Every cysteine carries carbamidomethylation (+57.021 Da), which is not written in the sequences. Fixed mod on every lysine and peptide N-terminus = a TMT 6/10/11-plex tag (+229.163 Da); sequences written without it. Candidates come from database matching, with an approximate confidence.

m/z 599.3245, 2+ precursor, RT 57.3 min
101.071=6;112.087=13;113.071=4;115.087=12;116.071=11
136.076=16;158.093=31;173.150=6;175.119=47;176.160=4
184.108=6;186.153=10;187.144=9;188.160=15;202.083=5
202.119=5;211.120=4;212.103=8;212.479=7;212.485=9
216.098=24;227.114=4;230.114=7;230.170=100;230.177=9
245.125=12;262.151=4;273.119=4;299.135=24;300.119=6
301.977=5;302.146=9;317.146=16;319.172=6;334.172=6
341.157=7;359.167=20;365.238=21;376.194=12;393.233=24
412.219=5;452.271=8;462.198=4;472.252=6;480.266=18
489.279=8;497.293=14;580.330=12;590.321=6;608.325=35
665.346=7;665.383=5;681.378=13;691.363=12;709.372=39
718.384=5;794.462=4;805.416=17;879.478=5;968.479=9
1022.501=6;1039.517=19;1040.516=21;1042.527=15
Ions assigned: 175.119 = y1 +R; 262.151 = y2 +S; 319.172 = y3 +G; 376.194 = y4 +G; 489.279 = y5 +I; 590.321 = y6 +T; 718.384 = y7 +Q; 805.416 = y8 +S; 393.233 = b1 +Y; 480.266 = b2 +S; 608.325 = b3 +Q; 709.372 = b4 +T; 879.478 = b6 +IG; 158.093 = y1-NH3; 245.125 = y2-NH3; 302.146 = y3-NH3; 359.167 = y4-NH3; 472.252 = y5-NH3; 691.363 = b4-H2O; 365.238 = a1; 452.271 = a2; 580.330 = a3; 681.378 = a4; 202.083 = internal GGS; 202.119 = internal QT-CO; 212.103 = internal QT-H2O; 216.098 = internal SQ; 230.114 = internal QT; 299.135 = internal SQT-H2O; 317.146 = internal SQT; 101.071 = immonium Q; 112.087 = immonium R-NH3; 136.076 = immonium Y; 230.170 = tag ion
Interpretation: YSQTIGGSR (confidence 99%)
Mods: only the fixed ones | Calculated monoisotopic mass: 1196.6352 Da | Mass error: -0.7 ppm | Explained intensity: 71% | Bonds covered: 8 of 8 | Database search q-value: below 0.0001 | Protein's organism: Drosophila melanogaster | Stretches of unproven order: none

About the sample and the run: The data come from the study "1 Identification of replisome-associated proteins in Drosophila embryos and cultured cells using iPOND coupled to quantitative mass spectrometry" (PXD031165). Sample source (organism): Drosophila melanogaster. Peptides were produced with trypsin as the protease. MS/MS fragmentation: HCD.